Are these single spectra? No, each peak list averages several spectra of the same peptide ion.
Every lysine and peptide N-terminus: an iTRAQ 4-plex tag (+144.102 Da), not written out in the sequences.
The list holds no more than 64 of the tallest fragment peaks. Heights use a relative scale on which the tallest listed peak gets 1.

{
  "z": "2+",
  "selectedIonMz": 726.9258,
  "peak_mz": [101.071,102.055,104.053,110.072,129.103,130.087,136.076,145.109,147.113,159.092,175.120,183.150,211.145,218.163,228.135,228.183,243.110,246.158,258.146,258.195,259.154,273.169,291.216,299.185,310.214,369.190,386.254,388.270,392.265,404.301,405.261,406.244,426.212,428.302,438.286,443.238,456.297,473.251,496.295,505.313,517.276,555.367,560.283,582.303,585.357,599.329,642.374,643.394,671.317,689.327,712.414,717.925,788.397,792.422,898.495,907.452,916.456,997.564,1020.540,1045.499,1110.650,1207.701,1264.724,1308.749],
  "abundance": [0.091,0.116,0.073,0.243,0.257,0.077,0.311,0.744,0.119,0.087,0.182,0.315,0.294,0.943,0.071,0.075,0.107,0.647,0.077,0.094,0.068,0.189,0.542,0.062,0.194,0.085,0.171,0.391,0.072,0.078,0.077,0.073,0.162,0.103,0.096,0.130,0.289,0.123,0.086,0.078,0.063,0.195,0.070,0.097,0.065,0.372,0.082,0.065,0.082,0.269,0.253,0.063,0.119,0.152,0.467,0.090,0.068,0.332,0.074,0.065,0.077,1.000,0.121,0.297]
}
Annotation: 175.120 = y1 +R; 443.238 = y4 +GPN; 599.329 = y6 +GV; 712.414 = y7 +I; 898.495 = y8 +W; 997.564 = y9 +V; 1110.650 = y10 +I; 1207.701 = y11 +P; 246.158 = b1 +T; 456.297 = b3 +PI; 555.367 = b4 +V; 369.190 = y3-NH3; 426.212 = y4-NH3; 582.303 = y6-NH3; 438.286 = b3-H2O; 218.163 = a1; 428.302 = a3; 717.925 = p-H2O 2+; 183.150 = int. PI-CO; 211.145 = int. PI; 310.214 = int. PIV; 496.295 = int. PIVW; 159.092 = imm(W); 145.109 = whole tag
ID: TPIVWIGVGPNR, 0.99
PTMs: only the fixed ones | Molecular formula: C65[13C]3H109N18[15N]O16 | Intensity explained: 58% | Protein: Adenylosuccinate synthetase (Adss, Q8IDF6) | Protein positions: 419-430 | Organism: Plasmodium falciparum

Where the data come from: Organism(s): Plasmodium falciparum. MS/MS fragmentation: HCD.